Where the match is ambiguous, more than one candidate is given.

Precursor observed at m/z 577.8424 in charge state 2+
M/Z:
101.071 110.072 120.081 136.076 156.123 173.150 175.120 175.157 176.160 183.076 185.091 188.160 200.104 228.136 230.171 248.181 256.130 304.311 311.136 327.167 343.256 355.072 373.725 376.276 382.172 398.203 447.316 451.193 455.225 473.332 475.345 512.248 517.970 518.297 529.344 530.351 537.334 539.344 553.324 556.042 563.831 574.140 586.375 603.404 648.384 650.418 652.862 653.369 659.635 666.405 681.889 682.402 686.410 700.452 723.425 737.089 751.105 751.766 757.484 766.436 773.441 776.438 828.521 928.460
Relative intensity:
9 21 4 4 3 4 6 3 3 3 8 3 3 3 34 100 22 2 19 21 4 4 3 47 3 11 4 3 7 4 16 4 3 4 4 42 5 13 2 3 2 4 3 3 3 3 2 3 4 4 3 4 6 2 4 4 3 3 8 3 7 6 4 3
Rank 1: (+42.01)-AAAAAGGLPGK(+229.16) (firm, 99%)
PTMs: acetylation on the N-terminus and a TMT 6/10/11-plex tag on K11 | Chemical formula: C48[13C]4H88N13[15N]O15 | Calculated monoisotopic mass: 1153.6658 Da | Precursor mass error: +3.8 ppm | Share of listed intensity explained: 39% | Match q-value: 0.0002 | Protein: 5'-(N(7)-methylguanosine 5'-triphospho)-[mRNA] hydrolase (Dcp1b, D3ZZJ7) | Residues: 2-12 | Species: Rattus norvegicus | Residues the ladder does not order: A1-A2, P9-G10
Marked peaks:
* 185.091 = b2
* 200.104 = int AAG
* 228.136 = a3
* 230.171 = cleaved tag
* 256.130 = b3
* 327.167 = b4
* 376.276 = y1
* 398.203 = b5
* 455.225 = b6
* 512.248 = b7
* 530.351 = y3
* 700.452 = y5
* 757.484 = y6
* 828.521 = y7

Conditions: Organism: Rattus norvegicus. Sample conditions: material: adenohypophysis; multiplexed conditions: negative control and GnRH (gonadorelin) treated. Peptides were produced with trypsin as the protease. Instrument = Q Exactive HF; fragmentation = HCD.